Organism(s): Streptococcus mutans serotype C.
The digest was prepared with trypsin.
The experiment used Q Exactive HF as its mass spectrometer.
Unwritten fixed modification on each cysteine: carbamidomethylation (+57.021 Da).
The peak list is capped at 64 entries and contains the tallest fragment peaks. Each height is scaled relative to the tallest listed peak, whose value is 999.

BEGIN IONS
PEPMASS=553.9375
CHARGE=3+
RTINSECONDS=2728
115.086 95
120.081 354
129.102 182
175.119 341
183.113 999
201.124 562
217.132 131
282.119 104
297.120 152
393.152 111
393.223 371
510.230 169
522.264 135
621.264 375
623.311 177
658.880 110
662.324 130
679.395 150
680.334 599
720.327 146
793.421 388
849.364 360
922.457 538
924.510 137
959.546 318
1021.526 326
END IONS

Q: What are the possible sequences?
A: EVEGSHVEIGTEFAR
Confidence: 99%

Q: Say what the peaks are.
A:
  120.081 Imm-F
  175.119 y1
  201.124 a2
  282.119 GSH internal
  393.223 y3
  522.264 y4
  621.264 b6-18
  623.311 y5
  662.324 y6-18
  680.334 y6
  720.327 b7-18
  793.421 y7
  849.364 b8-18
  922.457 y8
  1021.526 y9

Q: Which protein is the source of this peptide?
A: Ribonuclease Y (rny, Q8DVK7), residues 392 to 406.

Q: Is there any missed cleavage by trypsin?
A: Zero.

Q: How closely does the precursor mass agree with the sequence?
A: The computed m/z is 553.9373; the error is therefore +0.4 ppm.